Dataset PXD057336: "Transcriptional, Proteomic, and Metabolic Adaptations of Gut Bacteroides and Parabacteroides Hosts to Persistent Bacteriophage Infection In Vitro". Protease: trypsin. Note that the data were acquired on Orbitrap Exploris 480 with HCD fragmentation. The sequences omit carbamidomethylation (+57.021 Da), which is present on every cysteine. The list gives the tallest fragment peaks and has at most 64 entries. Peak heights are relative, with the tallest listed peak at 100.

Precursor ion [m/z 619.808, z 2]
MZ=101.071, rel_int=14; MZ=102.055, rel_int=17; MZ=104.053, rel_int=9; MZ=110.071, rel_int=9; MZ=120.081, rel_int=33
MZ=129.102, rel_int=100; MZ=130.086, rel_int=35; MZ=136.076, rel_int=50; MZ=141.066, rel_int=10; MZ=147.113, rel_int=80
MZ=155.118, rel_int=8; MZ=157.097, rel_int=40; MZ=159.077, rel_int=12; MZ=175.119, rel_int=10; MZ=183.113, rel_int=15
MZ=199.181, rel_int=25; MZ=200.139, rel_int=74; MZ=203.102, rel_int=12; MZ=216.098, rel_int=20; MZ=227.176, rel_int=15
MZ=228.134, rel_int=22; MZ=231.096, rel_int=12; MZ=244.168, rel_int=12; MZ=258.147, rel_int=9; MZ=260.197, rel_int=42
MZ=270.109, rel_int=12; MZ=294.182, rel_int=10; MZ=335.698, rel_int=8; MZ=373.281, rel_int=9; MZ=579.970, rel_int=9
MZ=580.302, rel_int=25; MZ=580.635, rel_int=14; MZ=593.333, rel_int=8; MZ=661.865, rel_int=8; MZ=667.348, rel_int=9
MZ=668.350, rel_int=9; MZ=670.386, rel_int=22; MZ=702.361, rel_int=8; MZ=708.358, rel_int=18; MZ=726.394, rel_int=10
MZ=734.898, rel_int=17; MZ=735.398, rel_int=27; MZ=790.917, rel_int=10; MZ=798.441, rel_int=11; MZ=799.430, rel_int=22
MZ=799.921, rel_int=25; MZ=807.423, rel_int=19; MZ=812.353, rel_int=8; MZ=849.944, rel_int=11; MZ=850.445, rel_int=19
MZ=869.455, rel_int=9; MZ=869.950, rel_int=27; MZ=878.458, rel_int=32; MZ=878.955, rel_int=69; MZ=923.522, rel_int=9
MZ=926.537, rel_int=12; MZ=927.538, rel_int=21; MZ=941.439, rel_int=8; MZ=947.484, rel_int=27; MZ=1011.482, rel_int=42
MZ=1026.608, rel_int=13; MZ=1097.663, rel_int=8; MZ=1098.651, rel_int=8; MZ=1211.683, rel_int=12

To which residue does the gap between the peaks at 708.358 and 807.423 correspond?
The separation is 99.065, consistent with valine (V) at residue mass 99.068.

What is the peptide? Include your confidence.
NLGM[Oxidation]VDAEVFK (confidence 99%)

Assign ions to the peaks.
147.113 is y1+; 294.182 is y2+; 593.333 is y5+; 708.358 is y6+; 807.423 is y7+; 1011.482 is y9+; 228.134 is b2+; 129.102 is y1-H2O+; 130.086 is y1-NH3+; 947.484 is y9-CH4SO+; 200.139 is a2+; 102.055 is imm(E); 104.053 is imm(M); 120.081 is imm(F)
Probable second peptide in the scan: VGTEEQNAVKDFYIIK (3+, m/z 618.66): 157.097 is b2+; 258.147 is b3+; 260.197 is y2+; 373.281 is y3+; 798.441 is y6+; 926.537 is y7+